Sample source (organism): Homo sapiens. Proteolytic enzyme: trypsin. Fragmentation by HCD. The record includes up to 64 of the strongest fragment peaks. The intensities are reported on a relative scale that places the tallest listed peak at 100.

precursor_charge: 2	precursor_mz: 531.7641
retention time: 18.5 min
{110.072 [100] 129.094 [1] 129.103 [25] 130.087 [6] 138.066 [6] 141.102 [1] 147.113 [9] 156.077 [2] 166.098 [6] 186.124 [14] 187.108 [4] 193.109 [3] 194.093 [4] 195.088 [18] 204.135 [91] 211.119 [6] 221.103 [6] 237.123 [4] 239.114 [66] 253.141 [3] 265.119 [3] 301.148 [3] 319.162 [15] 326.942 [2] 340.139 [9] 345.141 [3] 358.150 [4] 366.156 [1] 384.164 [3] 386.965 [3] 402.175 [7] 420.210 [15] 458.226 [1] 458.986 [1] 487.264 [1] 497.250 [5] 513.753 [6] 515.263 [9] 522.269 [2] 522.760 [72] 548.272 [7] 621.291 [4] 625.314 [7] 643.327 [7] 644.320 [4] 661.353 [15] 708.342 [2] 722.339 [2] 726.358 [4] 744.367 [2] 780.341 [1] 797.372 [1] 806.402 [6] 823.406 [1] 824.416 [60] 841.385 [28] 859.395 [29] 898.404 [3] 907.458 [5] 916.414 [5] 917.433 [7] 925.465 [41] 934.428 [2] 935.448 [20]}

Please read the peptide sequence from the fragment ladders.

The neutral mass calculated from the precursor m/z 531.7641 and charge 2+ is 1061.514 Da.

y ions in order from the C-terminus, measured from water plus a proton (19.018):
y1 147.113: +128.095 = K
y2 204.135: +57.022 = G
y3 319.162: +115.027 = perhaps D
y4 420.210: +101.048 = T
y5 548.272: +128.062 = Q
y6 661.353: +113.081 = L/I
y7 824.416: +163.063 = Y
y8 925.465: +101.049 = T
Beyond the last y ion, up to the whole peptide (MH+): 137.06 = H

b ladder, starting at 1.007 for a proton, read from the N-terminus:
b2 239.114: +238.107 = possibly H + T
b3 402.175: +163.061 = Y
b4 515.263: +113.088 = L/I
b5 643.327: +128.064 = Q
b6 744.367: +101.040 = T
b7 859.395: +115.028 = perhaps D
b8 916.414: +57.019 = G
Whole peptide (MH+, less water) minus the last b ion: 128.10 = K

These steps get as far as HTYLQT<115.028>GK, leaving the gaps open. L is written for L/I.

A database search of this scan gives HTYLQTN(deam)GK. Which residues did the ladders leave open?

N(deam) accounts for the 115.028 gap (calc. 115.027).
Calculated mass 1061.514 Da; observed 1061.514 Da.

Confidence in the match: confident, 99%
Matched peaks:
- 110.07: imm H
- 129.10: y1-H2O
- 130.09: y1-NH3
- 147.11: y1
- 186.12: y2-H2O
- 187.11: y2-NH3
- 204.14: y2
- 211.12: a2
- 221.10: b2-H2O
- 237.12: int(TY-CO)
- 239.11: b2
- 265.12: int(TY)
- 319.16: y3
- 345.14: int(QTN(deam))
- 384.16: b3-H2O
- 402.18: b3
- 420.21: y4
- 458.23: int(LQTN(deam))
- 487.26: a4
- 497.25: b4-H2O
- 515.26: b4
- 522.76: parent-H2O++
- 548.27: y5
- 625.31: b5-H2O
- 643.33: b5
- 644.32: y6-NH3
- 661.35: y6
- 726.36: b6-H2O
- 744.37: b6
- 806.40: y7-H2O
- 824.42: y7
- 841.39: b7-H2O
- 859.40: b7
- 898.40: b8-H2O
- 907.46: y8-H2O
- 916.41: b8
- 925.47: y8